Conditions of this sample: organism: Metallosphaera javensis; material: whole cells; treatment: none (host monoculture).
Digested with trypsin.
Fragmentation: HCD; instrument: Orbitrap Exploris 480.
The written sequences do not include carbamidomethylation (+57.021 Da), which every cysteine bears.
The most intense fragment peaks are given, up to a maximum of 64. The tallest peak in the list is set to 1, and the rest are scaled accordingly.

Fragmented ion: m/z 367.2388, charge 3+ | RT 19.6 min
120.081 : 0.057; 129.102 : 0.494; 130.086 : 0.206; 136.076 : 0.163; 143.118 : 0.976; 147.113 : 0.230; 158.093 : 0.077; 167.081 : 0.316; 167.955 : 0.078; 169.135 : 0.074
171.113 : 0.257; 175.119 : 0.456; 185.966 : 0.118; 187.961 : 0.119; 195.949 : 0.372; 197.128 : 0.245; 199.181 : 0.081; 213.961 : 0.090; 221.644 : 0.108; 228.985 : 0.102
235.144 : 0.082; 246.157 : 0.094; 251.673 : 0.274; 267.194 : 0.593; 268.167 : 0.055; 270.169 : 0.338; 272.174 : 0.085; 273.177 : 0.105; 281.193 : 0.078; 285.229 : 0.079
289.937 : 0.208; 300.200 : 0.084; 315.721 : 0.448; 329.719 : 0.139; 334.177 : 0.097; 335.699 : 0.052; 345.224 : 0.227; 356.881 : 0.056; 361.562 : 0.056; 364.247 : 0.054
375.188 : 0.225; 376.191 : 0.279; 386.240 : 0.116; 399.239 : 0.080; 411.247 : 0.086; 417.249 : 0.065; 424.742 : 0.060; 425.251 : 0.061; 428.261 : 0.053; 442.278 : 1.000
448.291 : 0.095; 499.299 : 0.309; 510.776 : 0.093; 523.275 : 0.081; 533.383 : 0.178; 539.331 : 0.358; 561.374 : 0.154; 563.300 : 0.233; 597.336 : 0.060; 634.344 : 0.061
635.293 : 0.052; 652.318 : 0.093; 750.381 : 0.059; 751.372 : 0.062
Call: K(me)K(me)YIPPVAR
Confidence: high
PTMs: methylation on K1 and methylation on K2; Formula: C53H90N14O11; Calculated mass: 1098.6913 Da; Intensity explained: 40%; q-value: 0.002; Precursor neutral mass: 1098.695 Da; Residues the ladder does not order: none
Explained peaks: 136.076: imm(Y) | 143.118: b2++ | 158.093: y1-NH3 | 175.119: y1 | 221.644: y4++ | 246.157: y2 | 268.167: internal-PVA | 270.169: y5++ | 281.193: b4++ | 285.229: b2 | 329.719: b5++ | 345.224: y3 | 361.562: precursor-NH3+++ | 425.251: y4-NH3 | 442.278: y4 | 448.291: b3 | 533.383: a4 | 539.331: y5 | 561.374: b4